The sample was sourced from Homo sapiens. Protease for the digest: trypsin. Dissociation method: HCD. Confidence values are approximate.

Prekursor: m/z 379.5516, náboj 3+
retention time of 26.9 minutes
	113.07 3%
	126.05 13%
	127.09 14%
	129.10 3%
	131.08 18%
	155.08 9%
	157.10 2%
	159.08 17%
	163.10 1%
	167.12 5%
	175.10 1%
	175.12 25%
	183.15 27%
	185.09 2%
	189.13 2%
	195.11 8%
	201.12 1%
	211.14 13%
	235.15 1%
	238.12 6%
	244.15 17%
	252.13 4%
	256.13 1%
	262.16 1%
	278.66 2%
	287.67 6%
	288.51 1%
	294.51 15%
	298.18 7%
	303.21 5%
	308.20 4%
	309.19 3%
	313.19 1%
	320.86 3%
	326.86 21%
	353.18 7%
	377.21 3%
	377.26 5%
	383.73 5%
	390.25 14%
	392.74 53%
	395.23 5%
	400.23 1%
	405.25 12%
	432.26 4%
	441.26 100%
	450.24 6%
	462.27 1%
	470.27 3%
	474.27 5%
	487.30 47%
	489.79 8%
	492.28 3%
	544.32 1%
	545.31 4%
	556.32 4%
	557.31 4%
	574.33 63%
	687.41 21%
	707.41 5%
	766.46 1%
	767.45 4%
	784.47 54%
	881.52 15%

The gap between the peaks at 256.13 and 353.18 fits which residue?
A residue mass of 97.05, that of proline (P), matches the observed gap of 97.05.

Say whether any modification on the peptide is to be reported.
Modifications to report: none.

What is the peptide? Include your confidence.
TGPPPISPSKR
How sure: 0.99
Next best: none close

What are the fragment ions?
175.12 y1; 303.21 y2; 390.25 y3; 487.30 y4; 244.15 y4^2+; 574.33 y5; 287.67 y5^2+; 687.41 y6; 784.47 y7; 392.74 y7^2+; 881.52 y8; 441.26 y8^2+; 294.51 y8^3+; 489.79 y9^2+; 326.86 y9^3+; 159.08 b2; 256.13 b3; 353.18 b4; 450.24 b5; 470.27 y4-17; 235.15 y4-18^2+; 556.32 y5-18; 557.31 y5-17; 278.66 y5-18^2+; 766.46 y7-18; 383.73 y7-18^2+; 432.26 y8-18^2+; 238.12 b3-18; 545.31 b6-18; 131.08 a2; 127.09 int GP-28; 155.08 int GP; 157.10 int SP-28; 167.12 int PP-28; 183.15 int PI-28; 185.09 int SP; 195.11 int PP; 201.12 int IS; 211.14 int PI; 252.13 int GPP; 298.18 int PIS; 308.20 int PPI; 313.19 int PSK; 395.23 int PPIS; 405.25 int PPPI; 492.28 int PPPIS